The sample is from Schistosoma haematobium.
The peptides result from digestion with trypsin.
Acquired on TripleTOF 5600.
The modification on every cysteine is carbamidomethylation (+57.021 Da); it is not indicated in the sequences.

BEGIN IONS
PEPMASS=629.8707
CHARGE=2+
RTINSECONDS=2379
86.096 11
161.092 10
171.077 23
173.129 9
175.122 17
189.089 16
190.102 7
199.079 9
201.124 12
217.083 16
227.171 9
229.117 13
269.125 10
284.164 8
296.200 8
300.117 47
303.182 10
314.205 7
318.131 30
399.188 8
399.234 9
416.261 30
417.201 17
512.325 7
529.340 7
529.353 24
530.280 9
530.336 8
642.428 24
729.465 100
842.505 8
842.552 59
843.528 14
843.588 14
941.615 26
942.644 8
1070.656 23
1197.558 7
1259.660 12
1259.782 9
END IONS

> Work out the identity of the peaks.
* 86.096 = L/I immonium
* 161.092 = a2
* 171.077 = b2-H2O
* 173.129 = internal LS-CO
* 175.122 = y1
* 189.089 = b2
* 201.124 = internal LS
* 217.083 = internal SE
* 300.117 = b3-H2O
* 303.182 = y2
* 318.131 = b3
* 399.188 = b4-H2O
* 399.234 = y3-NH3
* 416.261 = y3
* 417.201 = b4
* 512.325 = y4-NH3
* 529.340 = y4
* 530.280 = b5
* 642.428 = y5
* 729.465 = y6
* 842.552 = y7
* 941.615 = y8
* 1070.656 = y9

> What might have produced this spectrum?
TSEVLSILLQR - 0.99

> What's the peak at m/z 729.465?
m/z: 729.465 | Ion: y6 | Description: the last 6 residues (SILLQR), charge 1+

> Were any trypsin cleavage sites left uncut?
No site was missed.

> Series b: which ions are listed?
b2, b3, b4 and b5.

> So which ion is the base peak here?
The m/z 729.465 peak is y6, meaning the last 6 residues (SILLQR), charge 1+.